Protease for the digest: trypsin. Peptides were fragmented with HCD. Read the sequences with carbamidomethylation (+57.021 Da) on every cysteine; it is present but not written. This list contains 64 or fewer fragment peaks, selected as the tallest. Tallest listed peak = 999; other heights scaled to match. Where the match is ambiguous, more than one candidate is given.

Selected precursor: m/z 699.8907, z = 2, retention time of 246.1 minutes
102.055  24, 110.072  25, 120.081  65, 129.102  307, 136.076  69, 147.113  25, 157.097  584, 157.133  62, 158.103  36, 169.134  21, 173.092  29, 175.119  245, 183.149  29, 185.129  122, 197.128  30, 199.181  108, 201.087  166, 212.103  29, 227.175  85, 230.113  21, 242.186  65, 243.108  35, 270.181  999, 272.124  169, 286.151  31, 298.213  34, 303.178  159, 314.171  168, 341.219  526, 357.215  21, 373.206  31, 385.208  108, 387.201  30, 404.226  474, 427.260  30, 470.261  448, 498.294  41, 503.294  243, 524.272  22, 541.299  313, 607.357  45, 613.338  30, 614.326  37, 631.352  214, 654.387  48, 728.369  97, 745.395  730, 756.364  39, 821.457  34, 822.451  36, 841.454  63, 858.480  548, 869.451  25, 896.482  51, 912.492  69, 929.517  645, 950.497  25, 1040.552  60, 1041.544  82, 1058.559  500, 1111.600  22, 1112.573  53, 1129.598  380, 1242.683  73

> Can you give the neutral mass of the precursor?
(m/z − 1.00728) × 2 = 1397.767 Da.

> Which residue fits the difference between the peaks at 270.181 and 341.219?
The observed gap, 71.038, agrees with the residue mass of alanine (A), 71.037.

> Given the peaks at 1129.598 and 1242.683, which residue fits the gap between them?
Spacing 113.085 -> leucine or isoleucine (L/I), residue mass 113.084.

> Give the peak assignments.
y1 +R 175.119 | y2 +Q 303.178 | y3 +T 404.226 | y4 +V 503.294 | y5 +Q 631.352 | y6 +N 745.395 | y7 +L 858.480 | y8 +A 929.517 | y9 +E 1058.559 | y10 +A 1129.598 | y11 +L 1242.683 | b1 +(carb)-L 157.097 | b2 +L 270.181 | b3 +A 341.219 | b4 +E 470.261 | b5 +A 541.299 | b6 +L 654.387 | b8 +NQ 896.482 | y2-NH3 286.151 | y3-NH3 387.201 | y5-H2O 613.338 | y5-NH3 614.326 | y6-NH3 728.369 | y7-NH3 841.454 | y8-NH3 912.492 | y9-H2O 1040.552 | y10-NH3 1112.573 | a1 129.102 | a2 242.186 | internal LA-CO 157.133 | internal AE-CO 173.092 | internal LA 185.129 | internal AE 201.087 | internal TQ-H2O 212.103 | internal TQ 230.113 | internal NQ 243.108 | internal AEA 272.124 | internal LAE 314.171 | internal LAEA 385.208 | imm(E) 102.055 | b1 isotope 158.103

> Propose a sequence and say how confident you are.
(carb)-LLAEALNQVTQR 0.99